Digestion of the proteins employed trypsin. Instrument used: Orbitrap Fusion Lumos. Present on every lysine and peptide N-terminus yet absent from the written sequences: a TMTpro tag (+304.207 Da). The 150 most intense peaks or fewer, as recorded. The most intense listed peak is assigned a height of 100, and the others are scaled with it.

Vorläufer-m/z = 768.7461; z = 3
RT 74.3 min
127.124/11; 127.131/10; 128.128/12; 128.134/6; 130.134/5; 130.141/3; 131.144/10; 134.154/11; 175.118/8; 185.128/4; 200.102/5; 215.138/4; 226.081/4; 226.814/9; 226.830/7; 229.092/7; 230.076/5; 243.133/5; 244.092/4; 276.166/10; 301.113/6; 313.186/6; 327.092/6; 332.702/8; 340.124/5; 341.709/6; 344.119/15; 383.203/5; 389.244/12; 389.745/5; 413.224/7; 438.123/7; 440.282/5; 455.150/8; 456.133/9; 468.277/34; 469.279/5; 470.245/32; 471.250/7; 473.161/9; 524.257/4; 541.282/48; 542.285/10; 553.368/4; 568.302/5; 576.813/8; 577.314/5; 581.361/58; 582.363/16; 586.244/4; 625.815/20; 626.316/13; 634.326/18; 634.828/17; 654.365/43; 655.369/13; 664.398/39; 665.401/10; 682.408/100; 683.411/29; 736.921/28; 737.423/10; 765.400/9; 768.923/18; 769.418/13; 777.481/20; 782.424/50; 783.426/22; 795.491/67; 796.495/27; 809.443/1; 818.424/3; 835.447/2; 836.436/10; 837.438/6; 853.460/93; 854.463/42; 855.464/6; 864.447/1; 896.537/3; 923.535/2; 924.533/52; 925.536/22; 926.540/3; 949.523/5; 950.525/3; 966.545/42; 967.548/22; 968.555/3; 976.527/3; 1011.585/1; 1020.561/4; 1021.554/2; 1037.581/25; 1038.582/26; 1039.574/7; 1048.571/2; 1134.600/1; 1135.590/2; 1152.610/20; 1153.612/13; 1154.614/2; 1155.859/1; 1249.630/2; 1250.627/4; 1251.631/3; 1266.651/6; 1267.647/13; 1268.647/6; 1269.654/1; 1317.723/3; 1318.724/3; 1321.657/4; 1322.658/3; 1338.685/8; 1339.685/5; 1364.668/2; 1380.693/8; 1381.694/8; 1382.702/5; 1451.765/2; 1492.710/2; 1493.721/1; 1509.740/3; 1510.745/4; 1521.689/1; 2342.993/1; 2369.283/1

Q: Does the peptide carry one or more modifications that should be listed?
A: None.

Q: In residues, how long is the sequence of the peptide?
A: Number of residues: 18.

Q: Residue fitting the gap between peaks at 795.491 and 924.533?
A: Delta = 129.042; match: glutamate (E) (residue mass 129.043).

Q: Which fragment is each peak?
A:
reporter 127.124
reporter 127.131
reporter 128.128
reporter 128.134
reporter 130.134
reporter 130.141
reporter 131.144
reporter 134.154
y1+ 175.118
internal AL 185.128
internal AQ 200.102
internal IT 215.138
internal EN-H2O 226.081
internal NN 229.092
internal ND 230.076
internal IE 243.133
internal EN 244.092
y2+ 276.166
internal NDA 301.113
internal LAQ 313.186
internal NND 344.119
y7-NH3++ 383.203
y3+ 413.224
a1+ 440.282
b1+ 468.277
b1+ isotope 469.279
y4+ 470.245
y4+ isotope 471.250
internal ENND 473.161
y5-NH3+ 524.257
y5+ 541.282
y5+ isotope 542.285
a2+ 553.368
y11++ 576.813
y11++ isotope 577.314
b2+ 581.361
b2+ isotope 582.363
y6+ 654.365
y6+ isotope 655.369
b3-H2O+ 664.398
b3-H2O+ isotope 665.401
b3+ 682.408
b3+ isotope 683.411
y7-NH3+ 765.400
b4-H2O+ 777.481
y7+ 782.424
y7+ isotope 783.426
b4+ 795.491
b4+ isotope 796.495
y8-H2O+ 835.447
y8-NH3+ 836.436
y8-NH3+ isotope 837.438
y8+ 853.460
y8+ isotope 854.463
y8+ 2nd isotope 855.464
a5+ 896.537
b5+ 924.533
b5+ isotope 925.536
b5+ 2nd isotope 926.540
y9-NH3+ 949.523
y9-NH3+ isotope 950.525
y9+ 966.545
y9+ isotope 967.548
y9+ 2nd isotope 968.555
b6-H2O+ 1020.561
y10+ 1037.581
b6+ 1038.582
b7-H2O+ 1134.600
b7-NH3+ 1135.590
b7+ 1152.610
b7+ isotope 1153.612
b7+ 2nd isotope 1154.614
b8-H2O+ 1249.630
b8-NH3+ 1250.627
b8-NH3+ isotope 1251.631
y12+ 1266.651
b8+ 1267.647
b8+ isotope 1268.647
b8+ 2nd isotope 1269.654
b9-NH3+ 1321.657
b9-NH3+ isotope 1322.658
b9+ 1338.685
b9+ isotope 1339.685
y13+ 1380.693
y13+ isotope 1381.694
y13+ 2nd isotope 1382.702
b10+ 1451.765
y14-NH3+ 1492.710
y14-NH3+ isotope 1493.721
y14+ 1509.740
y14+ isotope 1510.745

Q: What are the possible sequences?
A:
1) YITIENNDALAQLAGHTR, high

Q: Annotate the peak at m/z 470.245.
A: The ion observed at m/z 470.245 is y4+. It represents the last 4 residues (GHTR), charge 1+.

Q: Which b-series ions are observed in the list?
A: b1, b2, b3, b4, b5, b6, b7, b8, b9 and b10.

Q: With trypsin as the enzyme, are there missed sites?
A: None were missed.

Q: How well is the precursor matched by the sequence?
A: Error -1.3 ppm vs. calculated m/z 768.7471.